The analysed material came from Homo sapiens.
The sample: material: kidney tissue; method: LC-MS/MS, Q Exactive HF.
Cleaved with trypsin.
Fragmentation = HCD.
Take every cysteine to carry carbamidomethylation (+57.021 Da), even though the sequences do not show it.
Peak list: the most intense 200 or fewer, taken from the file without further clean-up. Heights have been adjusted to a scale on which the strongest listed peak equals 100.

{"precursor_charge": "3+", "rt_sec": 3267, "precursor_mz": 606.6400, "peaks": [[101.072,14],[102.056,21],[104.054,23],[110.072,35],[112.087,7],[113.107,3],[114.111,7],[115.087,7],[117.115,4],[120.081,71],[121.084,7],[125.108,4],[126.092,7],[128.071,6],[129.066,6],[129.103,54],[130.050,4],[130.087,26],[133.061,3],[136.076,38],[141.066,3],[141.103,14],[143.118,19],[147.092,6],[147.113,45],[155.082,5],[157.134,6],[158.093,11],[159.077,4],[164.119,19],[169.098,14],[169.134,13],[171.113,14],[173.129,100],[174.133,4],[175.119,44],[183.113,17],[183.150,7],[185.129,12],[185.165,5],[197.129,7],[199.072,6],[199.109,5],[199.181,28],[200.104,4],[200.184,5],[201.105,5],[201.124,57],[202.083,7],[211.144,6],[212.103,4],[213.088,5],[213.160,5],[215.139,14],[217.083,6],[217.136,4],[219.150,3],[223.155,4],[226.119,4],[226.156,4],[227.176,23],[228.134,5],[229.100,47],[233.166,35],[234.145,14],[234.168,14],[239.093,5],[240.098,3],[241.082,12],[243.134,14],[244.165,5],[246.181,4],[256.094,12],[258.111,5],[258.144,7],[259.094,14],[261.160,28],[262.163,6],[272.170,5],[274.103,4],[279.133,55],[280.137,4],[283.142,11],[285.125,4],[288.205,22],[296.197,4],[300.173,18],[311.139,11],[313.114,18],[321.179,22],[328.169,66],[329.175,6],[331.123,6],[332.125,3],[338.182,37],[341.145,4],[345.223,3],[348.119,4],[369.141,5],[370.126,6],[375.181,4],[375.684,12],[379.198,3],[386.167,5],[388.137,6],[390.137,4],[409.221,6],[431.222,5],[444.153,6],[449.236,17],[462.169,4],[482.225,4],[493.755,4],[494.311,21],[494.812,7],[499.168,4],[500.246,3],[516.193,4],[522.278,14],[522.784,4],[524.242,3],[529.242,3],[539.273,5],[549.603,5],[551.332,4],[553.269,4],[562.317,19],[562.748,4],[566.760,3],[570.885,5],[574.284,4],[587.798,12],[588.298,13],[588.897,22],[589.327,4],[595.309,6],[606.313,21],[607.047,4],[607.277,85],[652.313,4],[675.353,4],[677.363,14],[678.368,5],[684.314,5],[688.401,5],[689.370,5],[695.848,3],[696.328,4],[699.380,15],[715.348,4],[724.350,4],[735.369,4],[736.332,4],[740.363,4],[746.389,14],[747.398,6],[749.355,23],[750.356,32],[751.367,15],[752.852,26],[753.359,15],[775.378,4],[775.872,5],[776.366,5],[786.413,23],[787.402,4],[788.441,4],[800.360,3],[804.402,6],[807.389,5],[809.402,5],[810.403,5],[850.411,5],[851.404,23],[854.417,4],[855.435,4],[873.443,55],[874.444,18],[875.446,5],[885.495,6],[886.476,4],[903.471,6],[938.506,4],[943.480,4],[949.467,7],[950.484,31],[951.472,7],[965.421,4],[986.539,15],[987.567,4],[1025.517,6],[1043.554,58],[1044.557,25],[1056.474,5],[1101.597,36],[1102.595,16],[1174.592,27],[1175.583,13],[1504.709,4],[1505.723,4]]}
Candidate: LSLGGSEMGLSSHLQSSK
Match probability: 99%
PTMs: none
Elemental formula: C75H128N22O28S
Monoisotopic mass: 1816.8989 Da
Share of listed intensity explained: 36%
Cleavages seen: 15 of 17
Protein match: Kelch-like protein 13 (KLHL13, Q9P2N7)
Taxon: Homo sapiens
Measured neutral mass: 1816.898 Da
Order taken from the database: L1-S2, G5-S6
Annotated peaks:
- y_1, 147.113
- y_2, 234.145
- y_3, 321.179
- y_4, 449.236
- y_5, 562.317
- y_6, 699.380
- y_7, 786.413
- y_8, 873.443
- y_9, 986.539
- y_10, 1043.554
- y_10++, 522.278
- y_11, 1174.592
- y_11++, 587.798
- y_12++, 652.313
- y_14++, 724.350
- y_15, 1504.709
- y_15++, 752.852
- y_16++, 809.402
- b_2, 201.124
- y_1-H2O, 129.103
- y_1-NH3, 130.087
- y_4-H2O, 431.222
- y_8-H2O, 855.435
- y_14-H2O++, 715.348
- b_2-H2O, 183.113
- b_3-H2O, 296.197
- b_15-H2O++, 740.363
- a_2, 173.129
- int. GGS, 202.083
- int. LGG, 228.134
- int. GSE-H2O, 256.094
- int. SLG, 258.144
- int. GSE, 274.103
- int. GGSE, 331.123
- int. SHL, 338.182
- imm(Q), 101.072
- imm(E), 102.056
- imm(M), 104.054
- imm(H), 110.072
- a_2 iso1, 174.133
- y_10++ iso1, 522.784
- y_11++ iso1, 588.298
- y_15++ iso1, 753.359
- y_8 iso1, 874.444
- y_8 iso2, 875.446
- y_10 iso1, 1044.557
- y_15 iso1, 1505.723